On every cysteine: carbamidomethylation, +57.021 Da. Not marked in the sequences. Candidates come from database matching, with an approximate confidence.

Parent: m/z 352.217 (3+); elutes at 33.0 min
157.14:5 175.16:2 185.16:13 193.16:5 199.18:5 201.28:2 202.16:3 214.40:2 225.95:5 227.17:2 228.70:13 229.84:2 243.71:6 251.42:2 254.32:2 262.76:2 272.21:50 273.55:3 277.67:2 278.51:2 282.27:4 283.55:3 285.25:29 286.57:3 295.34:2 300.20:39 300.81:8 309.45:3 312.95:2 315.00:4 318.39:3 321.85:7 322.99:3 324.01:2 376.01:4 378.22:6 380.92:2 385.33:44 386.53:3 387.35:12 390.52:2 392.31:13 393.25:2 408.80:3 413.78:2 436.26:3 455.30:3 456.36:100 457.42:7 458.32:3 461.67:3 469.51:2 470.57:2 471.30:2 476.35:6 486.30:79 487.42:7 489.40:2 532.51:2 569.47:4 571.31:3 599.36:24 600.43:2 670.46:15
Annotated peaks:
272.21,y2
385.33,y3
456.36,y4
228.70,y4++
569.47,y5
285.25,y5++
387.35,b3
486.30,b4
243.71,b4++
599.36,b5
300.20,b5++
670.46,b6
392.31,b7++
157.14,y1-H2O
185.16,b3-H2O++
386.53,y3 isotope
457.42,y4 isotope
487.42,b4 isotope
600.43,b5 isotope
Peptide: RTEVLALPR (90%) / ERSLLPALR (5%)
Share of listed intensity explained: 77%; Bonds covered: 5 of 8

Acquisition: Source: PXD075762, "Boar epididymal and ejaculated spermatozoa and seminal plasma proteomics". Species: Sus scrofa domesticus. Recorded for this sample: strain: Pietrain; material: ejaculated spermatozoa; health: mature fertile; fraction: gel band 3; extract: SDS extraction, SDS-PAGE in-gel tryptic digest. Digestion protease: trypsin. Instrument: LTQ Orbitrap Velos, CID. Fragments were measured at unit resolution, so match them within 0.5 m/z.